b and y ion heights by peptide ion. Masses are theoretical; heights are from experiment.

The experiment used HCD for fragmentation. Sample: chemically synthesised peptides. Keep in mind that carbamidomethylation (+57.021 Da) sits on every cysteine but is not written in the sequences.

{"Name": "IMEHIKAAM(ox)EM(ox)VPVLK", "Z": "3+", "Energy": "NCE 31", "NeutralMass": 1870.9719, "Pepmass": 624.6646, "moz": [147.113, 245.132, 260.197, 456.318, 489.754, 511.233, 555.386, 624.838, 659.304, 681.380, 708.838, 749.910, 757.364, 806.898, 814.431, 831.464, 879.951, 894.487, 1120.574], "abundance": [62, 27, 36, 41, 7, 27, 6, 100, 29, 19, 59, 27, 19, 22, 42, 19, 20, 6, 6], "ann": ["y1", "b2", "y2", "y4", "y8^2", "b4", "y5", "y11^2", "b11^2", "y12^2", "b12^2", "y13^2", "b13^2", "b14^2", "y14^2", "y7", "y15^2", "b8", "y10"]}

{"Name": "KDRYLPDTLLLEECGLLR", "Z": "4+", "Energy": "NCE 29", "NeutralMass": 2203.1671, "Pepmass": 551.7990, "moz": [175.119, 288.203, 309.673, 401.287, 444.732, 458.309, 495.256, 495.258, 551.798, 551.800, 608.340, 608.342, 618.339, 664.882, 676.378, 729.404, 747.382, 793.925, 876.424, 888.457, 989.505, 989.508, 1102.589, 1102.593, 1215.673, 1215.677], "abundance": [12, 15, 7, 7, 2, 37, 11, 11, 100, 100, 52, 52, 31, 23, 6, 21, 20, 5, 10, 2, 4, 4, 4, 4, 3, 3], "ann": ["y1", "y2", "y5^2", "y3", "b7^2", "y4", "b8^2", "y8^2", "b9^2", "y9^2", "b10^2", "y10^2", "y5", "b11^2", "b5", "b12^2", "y6", "b13^2", "y7", "b7", "b8", "y8", "b9", "y9", "b10", "y10"]}

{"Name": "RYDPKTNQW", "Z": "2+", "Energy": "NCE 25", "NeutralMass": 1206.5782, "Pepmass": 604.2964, "moz": [205.097, 333.156, 435.199, 447.199, 502.251, 532.251, 548.246, 660.346, 761.394, 773.394, 875.437], "abundance": [4, 6, 100, 3, 21, 3, 5, 14, 4, 78, 13], "ann": ["y1", "y2", "b3", "y3", "b8^2", "b4", "y4", "b5", "b6", "y6", "b7"]}

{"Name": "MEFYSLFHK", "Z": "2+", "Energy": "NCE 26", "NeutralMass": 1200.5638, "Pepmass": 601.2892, "moz": [147.113, 261.090, 284.172, 397.713, 408.159, 431.240, 471.248, 535.769, 544.324, 571.222, 631.356, 658.254, 771.338, 794.420, 918.407, 941.488, 1055.465, 1070.531], "abundance": [6, 84, 13, 1, 20, 9, 28, 11, 8, 2, 37, 1, 1, 47, 1, 100, 4, 25], "ann": ["y1", "b2", "y2", "y6^2", "b3", "y3", "y7^2", "y8^2", "y4", "b4", "y5", "b5", "b6", "y6", "b7", "y7", "b8", "y8"]}

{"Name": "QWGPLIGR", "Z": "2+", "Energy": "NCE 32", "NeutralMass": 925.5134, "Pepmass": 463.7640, "moz": [175.119, 232.140, 278.184, 306.695, 315.145, 345.224, 372.167, 399.735, 458.309, 555.361, 612.383, 752.409, 798.462], "abundance": [6, 35, 19, 3, 3, 26, 2, 1, 18, 27, 100, 1, 9], "ann": ["y1", "y2", "y5^2", "y6^2", "b2", "y3", "b3", "y7^2", "y4", "y5", "y6", "b7", "y7"]}

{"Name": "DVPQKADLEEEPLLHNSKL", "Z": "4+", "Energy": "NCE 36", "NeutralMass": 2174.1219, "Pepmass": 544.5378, "moz": [132.102, 215.103, 260.197, 299.669, 307.855, 347.229, 356.211, 412.753, 434.232, 461.272, 461.279, 525.801, 568.309, 579.312, 590.322, 598.331, 639.346, 654.349, 654.843, 711.415, 804.417, 824.499, 868.465, 921.552, 1050.594, 1179.637], "abundance": [52, 50, 17, 17, 3, 7, 6, 4, 3, 100, 100, 4, 6, 6, 12, 42, 3, 34, 4, 24, 11, 6, 20, 36, 3, 3], "ann": ["y1", "b2", "y2", "y5^2", "y8^3", "y3", "y6^2", "y7^2", "b8^2", "y4", "y8^2", "y9^2", "b5", "y15^3", "y10^2", "y5", "b6", "y17^3", "y11^2", "y6", "y14^2", "y7", "y15^2", "y8", "y9", "y10"]}

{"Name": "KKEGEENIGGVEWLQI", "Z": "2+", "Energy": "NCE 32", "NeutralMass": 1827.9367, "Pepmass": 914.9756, "moz": [132.102, 257.197, 260.160, 373.245, 386.240, 443.261, 521.762, 559.324, 571.296, 572.304, 635.817, 701.346, 728.857, 785.399, 815.389, 849.428, 901.478, 928.473, 985.495, 1042.516, 1141.585, 1270.627, 1456.707, 1569.791], "abundance": [10, 17, 100, 27, 10, 7, 14, 9, 21, 25, 75, 24, 65, 66, 40, 23, 8, 61, 20, 20, 39, 62, 15, 7], "ann": ["y1", "b2", "y2", "y3", "b3", "b4", "b10^2", "y4", "b11^2", "b5", "b12^2", "b6", "b13^2", "b14^2", "b7", "b15^2", "y8", "b8", "b9", "b10", "b11", "b12", "b13", "b14"]}

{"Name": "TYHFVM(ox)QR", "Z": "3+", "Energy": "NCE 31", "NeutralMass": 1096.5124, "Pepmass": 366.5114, "moz": [175.119, 275.126, 303.178, 402.177, 417.208, 450.213, 498.740, 549.281, 696.350], "abundance": [94, 10, 93, 69, 100, 75, 22, 43, 89], "ann": ["y1", "b4^2", "y2", "b3", "y6^2", "y3", "y7^2", "y4", "y5"]}

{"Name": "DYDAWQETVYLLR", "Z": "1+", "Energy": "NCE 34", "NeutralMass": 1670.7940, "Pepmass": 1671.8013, "moz": [175.119, 279.098, 288.203, 394.124, 401.287, 465.162, 564.350, 651.241, 663.419, 764.466, 779.299, 893.509, 908.342, 1009.390, 1207.647, 1278.684, 1393.711, 1556.774], "abundance": [34, 8, 8, 19, 6, 23, 12, 17, 10, 29, 11, 4, 9, 6, 5, 100, 5, 35], "ann": ["y1", "b2", "y2", "b3", "y3", "b4", "y4", "b5", "y5", "y6", "b6", "y7", "b7", "b8", "y9", "y10", "y11", "y12"]}

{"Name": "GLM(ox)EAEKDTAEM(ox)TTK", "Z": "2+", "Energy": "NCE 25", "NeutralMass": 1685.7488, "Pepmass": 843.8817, "moz": [147.113, 248.160, 318.148, 349.208, 447.191, 496.244, 518.228, 647.271, 685.311, 758.829, 797.371, 890.392, 912.398, 1040.493, 1169.535, 1191.520, 1369.615], "abundance": [26, 56, 34, 50, 40, 45, 42, 59, 27, 100, 49, 30, 74, 77, 77, 54, 37], "ann": ["y1", "y2", "b3", "y3", "b4", "y4", "b5", "b6", "y12^2", "y13^2", "y7", "b8", "y8", "y9", "y10", "b11", "y12"]}

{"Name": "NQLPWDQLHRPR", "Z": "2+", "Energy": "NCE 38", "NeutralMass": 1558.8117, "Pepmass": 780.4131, "moz": [175.119, 243.109, 272.172, 356.193, 403.741, 428.273, 461.254, 565.332, 602.820, 659.362, 806.474, 921.501, 1107.581, 1204.633], "abundance": [15, 100, 26, 31, 26, 3, 3, 7, 38, 9, 24, 4, 3, 28], "ann": ["y1", "b2", "y2", "b3", "y6^2", "y3", "y7^2", "y4", "y9^2", "y10^2", "y6", "y7", "y8", "y9"]}

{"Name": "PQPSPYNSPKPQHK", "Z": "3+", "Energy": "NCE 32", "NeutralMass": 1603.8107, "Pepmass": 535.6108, "moz": [147.113, 226.119, 284.172, 509.283, 598.315, 641.831, 690.357, 734.431, 935.506], "abundance": [16, 85, 9, 19, 65, 23, 100, 8, 12], "ann": ["y1", "b2", "y2", "y4", "y10^2", "y11^2", "y12^2", "y6", "y8"]}

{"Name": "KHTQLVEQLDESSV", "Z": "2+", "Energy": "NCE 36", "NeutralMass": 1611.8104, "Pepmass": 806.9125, "moz": [118.086, 205.118, 266.161, 292.150, 418.735, 421.193, 482.764, 495.267, 539.306, 596.820, 608.352, 707.420, 836.462, 964.521, 1077.605, 1192.632, 1321.675, 1408.707], "abundance": [33, 100, 68, 21, 19, 3, 47, 20, 8, 24, 47, 86, 63, 72, 22, 28, 10, 3], "ann": ["y1", "y2", "b2", "y3", "b7^2", "y4", "b8^2", "b4", "b9^2", "b10^2", "b5", "b6", "b7", "b8", "b9", "b10", "b11", "b12"]}